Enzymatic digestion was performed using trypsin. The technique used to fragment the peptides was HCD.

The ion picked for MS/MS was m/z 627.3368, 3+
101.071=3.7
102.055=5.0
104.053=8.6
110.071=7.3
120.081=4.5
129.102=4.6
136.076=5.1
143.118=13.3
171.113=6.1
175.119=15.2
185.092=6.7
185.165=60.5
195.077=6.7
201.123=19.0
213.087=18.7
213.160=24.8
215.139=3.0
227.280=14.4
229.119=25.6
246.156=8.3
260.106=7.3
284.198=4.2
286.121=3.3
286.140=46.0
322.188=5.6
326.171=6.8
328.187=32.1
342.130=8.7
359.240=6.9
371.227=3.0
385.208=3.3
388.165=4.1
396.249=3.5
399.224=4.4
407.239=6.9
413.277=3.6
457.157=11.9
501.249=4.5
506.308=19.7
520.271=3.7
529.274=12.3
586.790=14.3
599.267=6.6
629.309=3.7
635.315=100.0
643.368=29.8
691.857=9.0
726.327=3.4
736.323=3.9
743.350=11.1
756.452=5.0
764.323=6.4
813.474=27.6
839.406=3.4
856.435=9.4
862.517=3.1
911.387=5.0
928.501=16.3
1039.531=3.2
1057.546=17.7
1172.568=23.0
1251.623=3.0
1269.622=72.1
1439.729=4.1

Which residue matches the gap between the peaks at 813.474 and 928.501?
The residue mass of aspartate (D) is 115.027, which matches the gap of 115.027.

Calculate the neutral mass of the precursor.
M = (m/z − 1.00728) × 3 = 1878.989 Da.

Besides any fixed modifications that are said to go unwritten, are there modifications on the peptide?
None to report.

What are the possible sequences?
VLDLGLPDEDGLHFLAR
Confidence: very strong, 99%
Runners-up: nothing close

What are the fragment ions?
Imm-E at 102.055; Imm-H at 110.071; Imm-F at 120.081; internal LG-CO at 143.118; internal LG at 171.113; y1+ at 175.119; internal PD-CO at 185.092; a2+ at 185.165; internal LD-CO at 201.123; internal PD at 213.087; b2+ at 213.160; internal LD at 229.119; y2+ at 246.156; internal LGL at 284.198; internal DLG at 286.140; y5++ at 322.188; internal LPD at 326.171; b3+ at 328.187; internal PDE at 342.130; y3+ at 359.240; internal LDLG at 399.224; y7++ at 407.239; internal PDED at 457.157; y4+ at 506.308; y9-H2O++ at 520.271; y9++ at 529.274; y10++ at 586.790; y11++ at 635.315; y5+ at 643.368; y12++ at 691.857; y6+ at 756.452; y7+ at 813.474; y8+ at 928.501; y9-H2O+ at 1039.531; y9+ at 1057.546; y10+ at 1172.568; y11-H2O+ at 1251.623; y11+ at 1269.622; y13+ at 1439.729

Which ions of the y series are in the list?
y1, y2, y3, y4, y5, y6, y7, y8, y9, y10, y11, y12 and y13.